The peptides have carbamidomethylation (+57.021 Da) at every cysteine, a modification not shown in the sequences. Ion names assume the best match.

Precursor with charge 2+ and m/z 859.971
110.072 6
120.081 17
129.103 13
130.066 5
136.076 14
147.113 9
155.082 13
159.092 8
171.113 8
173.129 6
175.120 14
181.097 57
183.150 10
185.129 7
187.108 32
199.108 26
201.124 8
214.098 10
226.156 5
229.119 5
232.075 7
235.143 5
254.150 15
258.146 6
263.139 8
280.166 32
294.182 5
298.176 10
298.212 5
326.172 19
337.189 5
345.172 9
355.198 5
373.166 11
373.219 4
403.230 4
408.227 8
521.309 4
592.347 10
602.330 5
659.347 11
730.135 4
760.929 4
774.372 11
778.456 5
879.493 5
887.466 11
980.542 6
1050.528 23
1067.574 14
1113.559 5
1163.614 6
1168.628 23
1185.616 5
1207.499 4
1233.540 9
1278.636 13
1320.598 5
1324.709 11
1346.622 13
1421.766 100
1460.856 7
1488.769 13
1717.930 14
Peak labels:
- y1 +K, 147.11
- y2 +F, 294.18
- y3 +N, 408.23
- y4 +L, 521.31
- y5 +A, 592.35
- y7 +SV, 778.46
- y8 +T, 879.49
- y9 +T, 980.54
- y10 +S, 1067.57
- y11 +T, 1168.63
- y13 +GV, 1324.71
- y14 +P, 1421.77
- y15 2+ +V, 760.93
- b2 +PT, 199.11
- b3 +V, 298.18
- y1-H2O, 129.10
- b2-H2O, 181.10
- b3-H2O, 280.17
- a2, 171.11
- int(PG), 155.08
- int(TV-CO), 173.13
- int(AL), 185.13
- int(SV), 187.11
- int(TV), 201.12
- int(VPG), 254.15
- int(GVT), 258.15
- int(TVPG), 355.20
- immonium F, 120.08
Proposed peptides:
1. PTVPGVTSTTSVALNFK	99%
Mods: none
Formula: C77H127N19O25
Calculated mass: 1717.9251 Da
Bonds covered: 13 of 16
Source protein: Phosphoenolpyruvate carboxykinase (ATP), glycosomal (P13735)
Observed mass: 1717.927 Da
Residues the ladder does not order: P1-T2, G5-V6, S11-V12

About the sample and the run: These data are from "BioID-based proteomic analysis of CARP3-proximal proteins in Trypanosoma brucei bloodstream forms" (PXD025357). Organism: Trypanosoma brucei. Conditions of this sample: material: cells; time: bloodstream form. The protease here was trypsin. Spectrometer: Q Exactive. Fragment m/z values are singly charged equivalents where a charge could be assigned, and as recorded otherwise.